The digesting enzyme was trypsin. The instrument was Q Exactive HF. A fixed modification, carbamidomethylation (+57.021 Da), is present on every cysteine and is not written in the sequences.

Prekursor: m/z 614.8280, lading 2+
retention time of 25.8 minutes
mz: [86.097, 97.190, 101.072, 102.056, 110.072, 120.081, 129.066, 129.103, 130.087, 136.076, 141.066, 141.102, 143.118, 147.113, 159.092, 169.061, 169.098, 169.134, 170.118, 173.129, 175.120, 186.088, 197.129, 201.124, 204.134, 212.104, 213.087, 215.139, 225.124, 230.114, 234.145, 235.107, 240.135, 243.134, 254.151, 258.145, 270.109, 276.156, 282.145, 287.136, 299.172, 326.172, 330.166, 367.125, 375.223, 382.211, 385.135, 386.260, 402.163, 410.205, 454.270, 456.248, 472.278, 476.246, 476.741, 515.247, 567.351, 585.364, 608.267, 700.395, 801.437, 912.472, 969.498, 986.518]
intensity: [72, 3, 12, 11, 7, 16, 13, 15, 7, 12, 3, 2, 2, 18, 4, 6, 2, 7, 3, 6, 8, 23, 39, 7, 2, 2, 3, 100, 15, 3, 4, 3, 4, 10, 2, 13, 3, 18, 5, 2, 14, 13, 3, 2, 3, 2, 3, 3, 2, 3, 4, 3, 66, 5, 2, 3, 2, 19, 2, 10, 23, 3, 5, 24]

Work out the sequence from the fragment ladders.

Precursor m/z 614.8280 at 2+ works out to 1227.641 Da neutral mass.

y ladder, read from the C-terminal end, beginning with water plus a proton (19.018):
y1 147.113: +128.095 = K
y2 276.156: +129.043 = E
y3 375.223: +99.067 = V
y4 472.278: +97.055 = P
y5 585.364: +113.086 = L/I
y6 700.395: +115.031 = D
y7 801.437: +101.042 = T
y9 986.518: +185.081 = a gap that fits A + N, or G + Q (order open)
From the end of the y ladder to the whole peptide (MH+): 242.13 = a gap that fits E + L/I, or K + N (order open)

So far the sequence reads [242.13][185.081]TDLPVEK, with masses in place of the unread parts. Each L may be isoleucine.

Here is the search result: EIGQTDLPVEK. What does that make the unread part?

242.13 = EI (calculated 242.127)
185.081 = GQ (calculated 185.080)
The whole peptide comes to 1227.635 Da, against 1227.641 measured.

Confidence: 99%
Peak annotations: 215.139 = a2, 86.097 = immonium L/I, 472.278 = y4, 197.129 = int PV, 986.518 = y9, 186.088 = int GQ, 801.437 = y7, 585.364 = y5, 147.113 = y1, 276.156 = y2, 129.103 = y1-H2O, 225.124 = b2-H2O, 299.172 = int IGQ, 258.145 = y2-H2O, 326.172 = int DLP, 101.072 = immonium Q, 102.056 = a1, 700.395 = y6, 243.134 = b2, 130.087 = y1-NH3, 169.134 = int PV-CO, 282.145 = b3-H2O, 969.498 = y9-NH3, 454.270 = y4-H2O, 410.205 = b4-H2O, 912.472 = y8-NH3, 375.223 = y3, 230.114 = int QT, 456.248 = y8-H2O^2, 330.166 = int TDL, 212.104 = int QT-H2O, 287.136 = int GQT, 402.163 = int GQTD, 567.351 = y5-H2O